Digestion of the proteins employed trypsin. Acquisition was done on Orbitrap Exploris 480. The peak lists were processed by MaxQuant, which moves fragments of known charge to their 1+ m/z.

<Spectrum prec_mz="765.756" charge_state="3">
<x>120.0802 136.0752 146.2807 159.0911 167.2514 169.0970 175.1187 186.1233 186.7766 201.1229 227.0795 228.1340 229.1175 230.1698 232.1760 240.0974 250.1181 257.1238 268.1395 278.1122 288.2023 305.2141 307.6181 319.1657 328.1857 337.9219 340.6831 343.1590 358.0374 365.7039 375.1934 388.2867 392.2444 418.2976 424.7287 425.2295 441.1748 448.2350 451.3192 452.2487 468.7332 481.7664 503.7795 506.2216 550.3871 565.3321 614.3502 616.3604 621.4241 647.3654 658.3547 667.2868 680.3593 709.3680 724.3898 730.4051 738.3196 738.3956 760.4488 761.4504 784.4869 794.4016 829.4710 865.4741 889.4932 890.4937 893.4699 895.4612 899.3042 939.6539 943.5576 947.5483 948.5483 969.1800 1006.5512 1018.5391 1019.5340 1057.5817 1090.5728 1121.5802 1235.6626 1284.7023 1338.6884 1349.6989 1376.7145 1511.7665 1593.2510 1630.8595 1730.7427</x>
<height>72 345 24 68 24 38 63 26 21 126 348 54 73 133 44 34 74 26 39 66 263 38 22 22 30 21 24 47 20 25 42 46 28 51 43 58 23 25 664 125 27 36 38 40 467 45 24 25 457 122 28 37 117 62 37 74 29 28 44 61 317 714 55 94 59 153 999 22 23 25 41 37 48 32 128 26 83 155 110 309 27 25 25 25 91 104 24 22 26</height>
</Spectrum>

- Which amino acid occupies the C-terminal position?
  The residue is lysine (K).

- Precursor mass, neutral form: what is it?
  2294.246 Da, calculated as (m/z − 1.00728) × 3.

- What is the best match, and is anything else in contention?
  [TMTpro]-M[Oxidation]LDNVIDINYYAVK[TMTpro]
Reliability: 99%

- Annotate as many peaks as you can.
  m/z 451.3192: y1
m/z 550.3871: y2
m/z 621.4241: y3
m/z 784.4869: y4
m/z 947.5483: y5
m/z 452.2487: b1
m/z 565.3321: b2
m/z 680.3593: b3
m/z 794.4016: b4
m/z 893.4699: b5
m/z 1006.5512: b6
m/z 1121.5802: b7
m/z 1511.7665: b10
m/z 616.3604: b3-64
m/z 730.4051: b4-64
m/z 829.4710: b5-64
m/z 1057.5817: b7-64
m/z 1284.7023: b9-64
m/z 865.4741: a5
m/z 201.1229: internal-LD-28
m/z 228.1340: internal-IN
m/z 229.1175: internal-LD
m/z 250.1181: internal-NY-28
m/z 278.1122: internal-NY
m/z 328.1857: internal-VID
m/z 343.1590: internal-LDN
m/z 441.1748: internal-NYY
m/z 506.2216: internal-DINY
m/z 136.0752: immonium Y
m/z 305.2141: whole tag

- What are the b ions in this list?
  b1, b2, b3, b4, b5, b6, b7 and b10.

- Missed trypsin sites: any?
  Zero missed sites.